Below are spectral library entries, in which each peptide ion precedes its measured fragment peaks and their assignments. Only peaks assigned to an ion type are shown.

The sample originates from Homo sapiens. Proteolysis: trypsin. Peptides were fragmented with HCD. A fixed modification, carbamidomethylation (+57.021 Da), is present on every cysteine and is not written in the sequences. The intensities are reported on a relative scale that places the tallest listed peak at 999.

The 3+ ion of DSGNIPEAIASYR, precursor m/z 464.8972
136.076 55 Y immonium
157.134 106 int(AI-28)
172.073 105 int(GN)
175.072 132 a2
175.120 112 y1
185.129 40 int(AI)
199.108 31 int(PE-28)
203.067 97 b2
227.102 195 int(PE)
259.102 27 int(SGN)
298.141 152 int(PEA)
338.183 25 y2
356.121 36 b4-18
374.130 212 b4
425.215 343 y3
444.732 39 y8-18(2+)
453.737 137 y8(2+)
459.221 55 p-17(3+)
469.208 31 b5-18
470.188 34 b5-17
487.216 339 b5
496.252 999 y4
609.337 319 y5
680.371 355 y6
713.311 98 b7
784.344 127 b8
809.412 194 y7
906.466 181 y8
ID confidence: 99%

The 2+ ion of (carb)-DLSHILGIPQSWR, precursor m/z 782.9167
159.092 31 W immonium
175.119 128 y1
183.149 30 int(IP-28)
197.103 64 int(SH-28)
201.124 37 int(LS)
211.144 32 int(IP)
223.155 135 int(HI-28)
225.098 116 int(SH)
226.119 49 int(PQ)
251.150 118 int(HI)
272.124 91 b2
313.151 51 int(PQS)
320.172 39 int(LSH-18)
338.182 133 int(LSH)
359.156 44 b3
421.256 29 int(HILG)
448.229 37 y3
451.266 36 int(LSHI)
468.220 142 a4
478.205 303 b4-18
496.215 500 b4
581.304 55 a5
603.839 34 y10(2+)
609.299 186 b5
656.315 140 y5-17
673.342 487 y5
722.386 54 b6
779.405 76 b7
786.426 85 y6
843.447 594 y7
892.489 32 b8
956.531 999 y8
1069.615 473 y9
1206.677 107 y10
1293.702 47 y11
ID confidence: 99%

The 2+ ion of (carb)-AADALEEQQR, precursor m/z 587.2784
158.093 81 a2
159.077 54 int(AD-28)
175.119 330 y1
186.087 203 b2
187.071 107 int(AD)
215.139 61 int(LE-28)
230.113 67 int(EQ-28)
243.135 80 int(LE)
258.109 775 int(EQ)
286.151 92 y2-17
301.115 730 b3
303.178 93 y2
371.193 226 int(ADAL)
372.152 354 b4
414.211 77 y3-17
431.236 175 y3
542.269 63 y4-18
543.256 54 y4-17
560.280 502 y4
671.314 113 y5-18
672.300 95 y5-17
689.323 999 y5
802.412 800 y6
873.443 474 y7
988.470 331 y8
1059.511 181 y9
ID confidence: 99%

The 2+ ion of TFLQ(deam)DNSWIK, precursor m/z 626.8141
120.081 467 F immonium
129.102 61 y1-18
130.086 54 y1-17
147.113 91 y1
159.091 42 W immonium
215.139 49 int(LQ(deam)-28)
221.128 999 a2
233.165 310 int(FL-28)
243.134 36 int(LQ(deam))
249.123 326 b2
260.197 36 y2
261.160 156 int(FL)
362.208 28 b3
446.277 48 y3
533.309 18 y4
647.351 66 y5
762.378 131 y6
873.411 44 y7-18
891.421 243 y7
1004.505 396 y8
1151.572 21 y9
ID confidence: 99%